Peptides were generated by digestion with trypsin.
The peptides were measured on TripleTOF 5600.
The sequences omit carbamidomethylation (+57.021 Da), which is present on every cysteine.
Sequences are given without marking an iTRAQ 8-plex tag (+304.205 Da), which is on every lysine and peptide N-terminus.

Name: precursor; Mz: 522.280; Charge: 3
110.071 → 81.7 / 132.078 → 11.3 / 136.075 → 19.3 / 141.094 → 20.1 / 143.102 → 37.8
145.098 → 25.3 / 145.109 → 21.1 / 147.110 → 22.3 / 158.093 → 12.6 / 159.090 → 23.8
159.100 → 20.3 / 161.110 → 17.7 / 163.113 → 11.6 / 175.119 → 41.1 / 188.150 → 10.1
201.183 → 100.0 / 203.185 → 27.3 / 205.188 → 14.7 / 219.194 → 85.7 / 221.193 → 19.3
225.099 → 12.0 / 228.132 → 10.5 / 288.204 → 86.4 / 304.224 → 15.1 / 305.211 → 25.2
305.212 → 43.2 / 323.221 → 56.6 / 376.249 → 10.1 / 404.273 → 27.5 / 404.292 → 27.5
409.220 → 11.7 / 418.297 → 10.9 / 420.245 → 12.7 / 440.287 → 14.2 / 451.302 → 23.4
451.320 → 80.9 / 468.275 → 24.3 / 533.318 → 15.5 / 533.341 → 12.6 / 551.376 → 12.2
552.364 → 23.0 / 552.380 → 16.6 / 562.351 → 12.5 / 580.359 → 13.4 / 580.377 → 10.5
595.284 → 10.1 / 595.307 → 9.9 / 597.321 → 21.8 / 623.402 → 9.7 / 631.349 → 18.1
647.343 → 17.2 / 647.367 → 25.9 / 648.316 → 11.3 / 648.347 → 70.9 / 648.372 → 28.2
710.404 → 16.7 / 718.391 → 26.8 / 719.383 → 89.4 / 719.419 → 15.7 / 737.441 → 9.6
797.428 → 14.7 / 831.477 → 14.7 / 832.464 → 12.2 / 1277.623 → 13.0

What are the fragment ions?
175.119 y1 +R | 288.204 y2 +L | 631.349 y5 +EVD | 468.275 b1 +Y | 597.321 b2 +E | 710.404 b3 +L | 797.428 b4 +S | 1277.623 b8 | 158.093 y1-NH3 | 440.287 a1 | 110.071 immonium H | 136.075 immonium Y | 305.212 cleaved tag

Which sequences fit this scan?
YELSHEVDLR
Confidence: very strong, 99%

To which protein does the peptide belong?
Lectin (Ahy_B09g098987, A0A444XSL0), residues 213 to 222.

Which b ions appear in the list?
b1, b2, b3, b4 and b8.